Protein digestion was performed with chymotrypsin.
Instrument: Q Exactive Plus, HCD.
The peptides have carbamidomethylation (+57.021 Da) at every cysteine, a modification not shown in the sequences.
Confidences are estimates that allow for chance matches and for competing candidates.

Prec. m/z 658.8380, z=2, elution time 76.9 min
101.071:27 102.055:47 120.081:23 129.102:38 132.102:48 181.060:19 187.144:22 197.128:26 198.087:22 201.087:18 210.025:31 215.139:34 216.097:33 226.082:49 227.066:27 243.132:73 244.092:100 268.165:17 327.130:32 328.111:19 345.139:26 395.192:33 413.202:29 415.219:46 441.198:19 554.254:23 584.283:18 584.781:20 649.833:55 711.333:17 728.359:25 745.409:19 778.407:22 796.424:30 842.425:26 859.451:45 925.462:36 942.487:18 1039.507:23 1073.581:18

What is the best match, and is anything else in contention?
  QDTINKLENEL 99%

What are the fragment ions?
101.071: a1
102.055: imm. E
132.102: y1
187.144: internal TI-CO
197.128: internal TI-H2O
215.139: internal TI
216.097: a2
226.082: b2-H2O
227.066: b2-NH3
243.132: y2-H2O
244.092: b2
327.130: b3-H2O
328.111: b3-NH3
345.139: b3
441.198: b4-NH3
554.254: b5-H2O
584.283: b10-H2O++
584.781: b10-NH3++
649.833: parent-H2O++
745.409: y6
796.424: b7-NH3
842.425: y7-NH3
859.451: y7
925.462: b8-NH3
942.487: b8
1039.507: b9-NH3
1073.581: y9

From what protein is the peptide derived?
Neurofilament light polypeptide (NEFL, P07196), residues 348 to 358.

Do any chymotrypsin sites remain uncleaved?
1 altogether: after L7.